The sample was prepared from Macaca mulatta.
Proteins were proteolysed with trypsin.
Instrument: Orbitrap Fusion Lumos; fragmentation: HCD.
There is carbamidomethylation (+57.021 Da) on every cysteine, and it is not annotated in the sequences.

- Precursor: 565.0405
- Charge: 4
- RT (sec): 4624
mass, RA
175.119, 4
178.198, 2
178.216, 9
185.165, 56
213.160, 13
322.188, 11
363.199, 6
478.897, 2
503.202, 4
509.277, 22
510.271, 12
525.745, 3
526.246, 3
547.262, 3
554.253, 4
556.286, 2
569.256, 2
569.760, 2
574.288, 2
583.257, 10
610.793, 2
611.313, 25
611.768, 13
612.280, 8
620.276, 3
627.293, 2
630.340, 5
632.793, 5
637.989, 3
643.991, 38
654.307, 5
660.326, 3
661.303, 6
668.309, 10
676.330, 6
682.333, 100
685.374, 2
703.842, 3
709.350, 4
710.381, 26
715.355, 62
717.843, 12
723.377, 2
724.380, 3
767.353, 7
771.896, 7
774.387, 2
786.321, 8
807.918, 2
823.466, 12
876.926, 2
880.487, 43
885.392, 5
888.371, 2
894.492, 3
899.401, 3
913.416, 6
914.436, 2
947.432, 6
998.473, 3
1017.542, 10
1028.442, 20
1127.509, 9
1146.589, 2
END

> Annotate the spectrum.
mz,ion
175.119,y1
185.165,a2
213.160,b2
363.199,y3
478.897,b13 3+
503.202,int(DCRA)
509.277,y9 2+
510.271,y4
556.286,b10 2+
611.313,y5
627.293,b5-NH3
630.340,y11 2+
643.991,y17 3+
682.333,y18 3+
710.381,y6
715.355,b6
717.843,b13 2+
723.377,y13 2+
771.896,y14 2+
774.387,b14 2+
823.466,y7
880.487,y8
998.473,b9
1017.542,y9
1146.589,y10

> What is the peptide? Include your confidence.
1) IVDCRAPGELEHGLVTFSTR - high, 99%

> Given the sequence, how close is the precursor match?
Using the theoretical m/z of 565.0403, one obtains an error of +0.4 ppm.